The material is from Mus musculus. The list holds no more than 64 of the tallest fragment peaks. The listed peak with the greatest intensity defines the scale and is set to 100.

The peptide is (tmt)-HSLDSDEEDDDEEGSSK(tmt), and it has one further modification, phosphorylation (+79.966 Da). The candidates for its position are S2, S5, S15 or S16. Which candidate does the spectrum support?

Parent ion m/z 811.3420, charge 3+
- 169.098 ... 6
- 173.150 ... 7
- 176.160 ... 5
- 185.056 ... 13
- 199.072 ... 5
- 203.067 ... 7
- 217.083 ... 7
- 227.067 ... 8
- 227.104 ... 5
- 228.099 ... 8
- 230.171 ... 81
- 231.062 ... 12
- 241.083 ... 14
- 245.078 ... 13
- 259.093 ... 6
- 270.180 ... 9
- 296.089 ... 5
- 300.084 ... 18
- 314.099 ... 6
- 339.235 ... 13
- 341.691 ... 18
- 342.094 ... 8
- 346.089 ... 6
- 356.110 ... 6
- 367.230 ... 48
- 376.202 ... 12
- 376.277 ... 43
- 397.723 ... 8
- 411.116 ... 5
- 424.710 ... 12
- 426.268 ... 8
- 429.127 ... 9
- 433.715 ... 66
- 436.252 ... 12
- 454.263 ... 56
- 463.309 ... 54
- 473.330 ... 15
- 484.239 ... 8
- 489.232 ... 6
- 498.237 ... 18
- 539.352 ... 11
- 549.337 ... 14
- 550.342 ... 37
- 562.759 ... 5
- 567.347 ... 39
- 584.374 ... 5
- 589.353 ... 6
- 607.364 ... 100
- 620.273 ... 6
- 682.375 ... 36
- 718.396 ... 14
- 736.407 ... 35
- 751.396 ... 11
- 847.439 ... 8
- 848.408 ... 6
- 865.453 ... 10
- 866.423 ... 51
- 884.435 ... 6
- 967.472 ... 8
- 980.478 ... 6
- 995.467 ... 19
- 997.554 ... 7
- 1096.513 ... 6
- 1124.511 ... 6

Take b2 at 454.263, b3 at 567.347 and b4 at 682.375: this evidence fits S5 and not S2. S5, not S15, is consistent with y3 at 550.342, y4 at 607.364 and y5 at 736.407. The ions y2 at 463.309, y3 at 550.342 and y4 at 607.364 fit S5 and not S16. S5 is the site: (tmt)-HSLDS(ph)DEEDDDEEGSSK(tmt).

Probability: 0.99
Matched peaks:
607.364,y4
230.171,whole tag
433.715,b6-H3PO4^2
454.263,b2
463.309,y2
866.423,b6-H3PO4
367.230,b1
376.277,y1
567.347,b3
550.342,y3
682.375,b4
736.407,y5
995.467,b7-H3PO4
498.237,b7-H3PO4^2
341.691,b4^2
718.396,y5-H2O
549.337,b3-H2O
241.083,internal EE-H2O
339.235,a1
245.078,internal DE
436.252,b2-H2O
376.202,b5-H3PO4^2
231.062,internal DD
539.352,a3
751.396,b5-H3PO4
865.453,y6
847.439,y6-H2O
426.268,a2
227.067,internal DE-H2O
217.083,internal DE-CO
203.067,internal DD-CO
589.353,y4-H2O
259.093,internal EE
346.089,internal DDD
1124.511,b8-H3PO4
980.478,y7
620.273,b9-H3PO4^2
562.759,b8-H3PO4^2